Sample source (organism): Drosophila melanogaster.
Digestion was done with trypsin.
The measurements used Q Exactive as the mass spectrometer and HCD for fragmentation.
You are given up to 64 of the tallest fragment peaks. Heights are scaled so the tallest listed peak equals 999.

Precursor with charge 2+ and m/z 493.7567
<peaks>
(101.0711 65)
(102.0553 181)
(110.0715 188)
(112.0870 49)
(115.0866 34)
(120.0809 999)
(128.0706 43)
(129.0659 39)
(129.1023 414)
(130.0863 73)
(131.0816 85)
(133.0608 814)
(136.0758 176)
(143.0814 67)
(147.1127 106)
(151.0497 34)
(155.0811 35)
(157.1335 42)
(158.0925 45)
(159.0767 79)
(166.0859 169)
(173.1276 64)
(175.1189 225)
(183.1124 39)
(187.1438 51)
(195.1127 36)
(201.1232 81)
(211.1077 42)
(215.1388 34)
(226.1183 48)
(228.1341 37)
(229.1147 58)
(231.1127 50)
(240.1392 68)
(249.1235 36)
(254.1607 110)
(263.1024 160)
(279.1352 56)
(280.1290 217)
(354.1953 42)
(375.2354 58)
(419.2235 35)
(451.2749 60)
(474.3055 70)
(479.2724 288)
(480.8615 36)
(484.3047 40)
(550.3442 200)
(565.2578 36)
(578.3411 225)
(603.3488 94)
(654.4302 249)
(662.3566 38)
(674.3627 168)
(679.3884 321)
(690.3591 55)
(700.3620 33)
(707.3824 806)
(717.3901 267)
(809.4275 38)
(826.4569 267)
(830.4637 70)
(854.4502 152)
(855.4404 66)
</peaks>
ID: RPPQVEFN
Probability: 0.95
Precursor error: +0.7 ppm | Bonds covered: 5 of 7 | Measured neutral mass: 985.499 Da
Assigned peaks:
<peaks>
(101.0711 65) "immonium Q"
(102.0553 181) "immonium E"
(110.0715 188) "none"
(112.0870 49) "immonium R-17"
(115.0866 34) "none"
(120.0809 999) "immonium F"
(128.0706 43) "none"
(129.0659 39) "none"
(129.1023 414) "none"
(130.0863 73) "none"
(131.0816 85) "none"
(133.0608 814) "y1"
(136.0758 176) "none"
(143.0814 67) "none"
(147.1127 106) "none"
(151.0497 34) "none"
(155.0811 35) "none"
(157.1335 42) "none"
(158.0925 45) "none"
(159.0767 79) "none"
(166.0859 169) "none"
(173.1276 64) "none"
(175.1189 225) "none"
(183.1124 39) "none"
(187.1438 51) "none"
(195.1127 36) "int(PP)"
(201.1232 81) "none"
(211.1077 42) "none"
(215.1388 34) "none"
(226.1183 48) "int(PQ)"
(228.1341 37) "int(QV)"
(229.1147 58) "none"
(231.1127 50) "none"
(240.1392 68) "b4^2+"
(249.1235 36) "none"
(254.1607 110) "b2"
(263.1024 160) "y2-17"
(279.1352 56) "none"
(280.1290 217) "y2"
(354.1953 42) "b6^2+"
(375.2354 58) "none"
(419.2235 35) "none"
(451.2749 60) "a4"
(474.3055 70) "none"
(479.2724 288) "b4"
(480.8615 36) "none"
(484.3047 40) "none"
(550.3442 200) "a5"
(565.2578 36) "none"
(578.3411 225) "b5"
(603.3488 94) "none"
(654.4302 249) "none"
(662.3566 38) "none"
(674.3627 168) "none"
(679.3884 321) "a6"
(690.3591 55) "b6-17"
(700.3620 33) "none"
(707.3824 806) "b6"
(717.3901 267) "none"
(809.4275 38) "none"
(826.4569 267) "a7"
(830.4637 70) "none"
(854.4502 152) "b7"
(855.4404 66) "none"
</peaks>